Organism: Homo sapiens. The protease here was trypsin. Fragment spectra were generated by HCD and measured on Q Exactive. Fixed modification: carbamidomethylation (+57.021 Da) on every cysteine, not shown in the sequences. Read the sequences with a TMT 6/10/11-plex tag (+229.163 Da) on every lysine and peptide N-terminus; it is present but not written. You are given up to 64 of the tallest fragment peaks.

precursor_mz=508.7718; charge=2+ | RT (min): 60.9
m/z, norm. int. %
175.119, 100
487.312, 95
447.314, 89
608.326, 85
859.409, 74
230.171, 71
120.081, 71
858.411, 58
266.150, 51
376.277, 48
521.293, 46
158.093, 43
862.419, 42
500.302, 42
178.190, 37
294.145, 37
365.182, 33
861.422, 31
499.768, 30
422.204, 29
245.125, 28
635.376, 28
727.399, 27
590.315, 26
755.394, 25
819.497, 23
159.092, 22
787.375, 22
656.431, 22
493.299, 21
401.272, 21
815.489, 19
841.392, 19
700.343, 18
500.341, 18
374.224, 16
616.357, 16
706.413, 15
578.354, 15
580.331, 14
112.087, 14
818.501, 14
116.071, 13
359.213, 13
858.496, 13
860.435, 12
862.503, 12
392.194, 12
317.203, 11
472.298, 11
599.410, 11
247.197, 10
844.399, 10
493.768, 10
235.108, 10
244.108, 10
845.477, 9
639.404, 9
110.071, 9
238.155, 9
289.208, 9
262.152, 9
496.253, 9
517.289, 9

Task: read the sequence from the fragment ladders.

The precursor is at m/z 508.7718, its charge is 2+, and its neutral mass is 1015.529 Da.

The y ions, taken from the C-terminus, build up from water plus a proton (19.018):
y1 175.119: +156.101 = R
y2 262.152: +87.033 = S
y4 496.253: +234.101 = possibly A + Y, or F + S, or H + P
y6 700.343: +204.090 = possibly F + G
How far from the last y ion to MH+? 316.19 = S with the terminal +229.16

b ions: N-terminus first, starting mass one proton (1.007):
b1 317.203: +316.196 = S with the terminal +229.16
b2 374.224: +57.021 = G
b3 521.293: +147.069 = F
b4 608.326: +87.033 = S
b5 755.394: +147.068 = F
Whole peptide (MH+, less water) minus the last b ion: 243.13 = possibly R + S

For the matched peptide, SGFSFSR, the calculated mass is 1015.529 Da.

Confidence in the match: almost certain
Matched peaks:
175.119,y_1
608.326,b_4
230.171,tag ion
120.081,immonium F
521.293,b_3
158.093,y_1-NH3
499.768,precursor-H2O++
245.125,y_2-NH3
727.399,a_5
590.315,b_4-H2O
755.394,b_5
493.299,a_3
700.343,y_6
374.224,b_2
580.331,a_4
112.087,immonium R-NH3
392.194,y_3-NH3
317.203,b_1
289.208,a_1
262.152,y_2
496.253,y_4